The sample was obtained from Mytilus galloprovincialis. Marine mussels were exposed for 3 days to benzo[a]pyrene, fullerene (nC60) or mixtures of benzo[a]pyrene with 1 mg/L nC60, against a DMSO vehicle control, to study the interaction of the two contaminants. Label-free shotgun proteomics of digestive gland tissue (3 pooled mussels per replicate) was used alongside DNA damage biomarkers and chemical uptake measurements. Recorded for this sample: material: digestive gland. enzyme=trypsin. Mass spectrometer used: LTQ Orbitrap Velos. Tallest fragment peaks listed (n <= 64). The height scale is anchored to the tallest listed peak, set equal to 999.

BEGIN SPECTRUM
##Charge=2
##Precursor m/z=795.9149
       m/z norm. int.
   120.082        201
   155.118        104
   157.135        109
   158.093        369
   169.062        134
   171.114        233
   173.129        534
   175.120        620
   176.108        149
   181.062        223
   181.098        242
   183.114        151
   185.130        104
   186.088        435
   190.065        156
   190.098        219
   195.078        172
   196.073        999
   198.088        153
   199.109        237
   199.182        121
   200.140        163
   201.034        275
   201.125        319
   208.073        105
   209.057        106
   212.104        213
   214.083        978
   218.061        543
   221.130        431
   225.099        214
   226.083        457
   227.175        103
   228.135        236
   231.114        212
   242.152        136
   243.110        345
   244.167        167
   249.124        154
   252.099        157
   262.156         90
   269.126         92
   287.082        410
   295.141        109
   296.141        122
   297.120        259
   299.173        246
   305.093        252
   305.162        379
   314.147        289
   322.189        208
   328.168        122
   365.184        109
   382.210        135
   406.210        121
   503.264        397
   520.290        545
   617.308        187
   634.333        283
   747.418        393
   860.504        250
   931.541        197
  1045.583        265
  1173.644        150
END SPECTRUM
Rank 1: GC[Carbamidomethyl]SLQNAILNPTFR
Assignment confidence: almost certain
Elemental formula: C68H111N21O21S; Monoisotopic mass: 1589.7984 Da; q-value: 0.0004; Residues the ladder does not order: G1-C2, P11-T12
Peak annotations:
120.082	immonium F
158.093	y1-NH3
175.120	y1
190.065	a2
218.061	b2
287.082	b3-H2O
299.173	internal NAI
305.093	b3
305.162	y2-NH3
314.147	internal QNA
322.189	y2
406.210	y3-NH3
503.264	y4-NH3
520.290	y4
617.308	y5-NH3
634.333	y5
747.418	y6
860.504	y7
931.541	y8
1045.583	y9
1173.644	y10